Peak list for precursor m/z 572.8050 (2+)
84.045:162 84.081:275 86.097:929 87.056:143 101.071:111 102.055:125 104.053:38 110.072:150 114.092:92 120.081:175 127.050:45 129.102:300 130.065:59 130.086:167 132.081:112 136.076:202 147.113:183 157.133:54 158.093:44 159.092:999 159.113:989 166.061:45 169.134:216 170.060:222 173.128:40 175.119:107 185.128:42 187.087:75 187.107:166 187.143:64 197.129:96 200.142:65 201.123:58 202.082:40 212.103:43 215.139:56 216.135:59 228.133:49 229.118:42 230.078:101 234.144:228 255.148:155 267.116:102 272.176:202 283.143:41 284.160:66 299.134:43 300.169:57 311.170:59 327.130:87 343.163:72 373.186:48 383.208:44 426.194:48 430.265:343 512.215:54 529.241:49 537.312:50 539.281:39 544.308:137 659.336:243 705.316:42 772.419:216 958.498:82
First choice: SVWLDNPVSK
Conf.: 0.99
Modifications: none | Molecular formula: C52H81N13O16 | Mass error: +2.6 ppm | Intensity explained: 71% | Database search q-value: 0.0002 | Source protein: CCT-beta (PF3D7_0306800, O97247) | Protein positions: 75-84 | Taxon: Plasmodium falciparum | Precursor neutral mass: 1143.595 Da
Ions assigned:
y1: 147.113
y2: 234.144
y4: 430.265
y5: 544.308
y6: 659.336
y7: 772.419
y8: 958.498
b2: 187.107
b3: 373.186
y1-H2O: 129.102
y1-NH3: 130.086
y2-H2O: 216.135
a2: 159.113
internal PV-CO: 169.134
internal PV: 197.129
internal LD-CO: 201.123
internal DN-CO: 202.082
internal NP: 212.103
internal LD: 229.118
internal DN: 230.078
internal WL-CO: 272.176
internal PVS: 284.160
internal WL: 300.169
internal NPV: 311.170
internal DNP: 327.130
internal LDN: 343.163
internal DNPV: 426.194
internal WLDN: 529.241
imm. K-NH3: 84.081
imm. L/I: 86.097
imm. N: 87.056
imm. W: 159.092

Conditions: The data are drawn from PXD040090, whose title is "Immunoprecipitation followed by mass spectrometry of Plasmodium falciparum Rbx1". Derived from Plasmodium falciparum 3D7. Protease: trypsin. The instrument in this experiment was Q Exactive HF; ions were fragmented by HCD.